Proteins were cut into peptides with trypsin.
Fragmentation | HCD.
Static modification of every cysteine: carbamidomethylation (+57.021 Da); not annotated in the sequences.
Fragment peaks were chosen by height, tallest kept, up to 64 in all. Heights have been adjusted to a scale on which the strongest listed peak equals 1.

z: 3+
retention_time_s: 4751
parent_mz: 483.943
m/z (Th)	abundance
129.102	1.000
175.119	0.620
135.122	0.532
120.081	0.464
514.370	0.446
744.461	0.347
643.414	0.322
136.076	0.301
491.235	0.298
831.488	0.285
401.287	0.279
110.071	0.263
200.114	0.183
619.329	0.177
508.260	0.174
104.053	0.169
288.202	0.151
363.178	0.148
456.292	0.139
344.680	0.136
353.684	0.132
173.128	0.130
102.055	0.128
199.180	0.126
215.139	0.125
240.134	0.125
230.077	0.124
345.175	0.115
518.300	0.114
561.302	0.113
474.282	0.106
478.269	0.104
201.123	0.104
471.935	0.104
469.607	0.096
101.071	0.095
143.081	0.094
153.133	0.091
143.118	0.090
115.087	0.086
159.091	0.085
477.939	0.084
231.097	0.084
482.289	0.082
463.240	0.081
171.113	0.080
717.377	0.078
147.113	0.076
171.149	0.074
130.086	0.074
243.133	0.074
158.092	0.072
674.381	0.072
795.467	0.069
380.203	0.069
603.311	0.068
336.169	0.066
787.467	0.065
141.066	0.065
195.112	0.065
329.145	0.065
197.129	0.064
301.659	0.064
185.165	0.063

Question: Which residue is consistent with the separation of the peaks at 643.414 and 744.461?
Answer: The step is 101.047; threonine (T) has residue mass 101.048 and matches it.

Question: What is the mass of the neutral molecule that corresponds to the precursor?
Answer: It comes to 1448.807 Da, via (m/z − 1.00728) × 3.

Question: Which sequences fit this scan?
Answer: [Carbamyl]-RYQKSTELLIR
Posterior probability: 0.99

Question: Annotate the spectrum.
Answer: Q immonium 101.071, E immonium 102.055, Y immonium 136.076, y1-NH3 158.092, y1 175.119, b1 200.114, int. EL-CO 215.139, int. TE 231.097, int. EL 243.133, y2 288.202, b4-NH3 2+ 301.659, b5-H2O 2+ 344.680, b5-NH3 2+ 345.175, b5 2+ 353.684, b2 363.178, y3 401.287, a3 463.240, prec-H2O 3+ 477.939, prec-NH3 3+ 478.269, b3 491.235, y4 514.370, b4 619.329, y5 643.414, y6 744.461, y7 831.488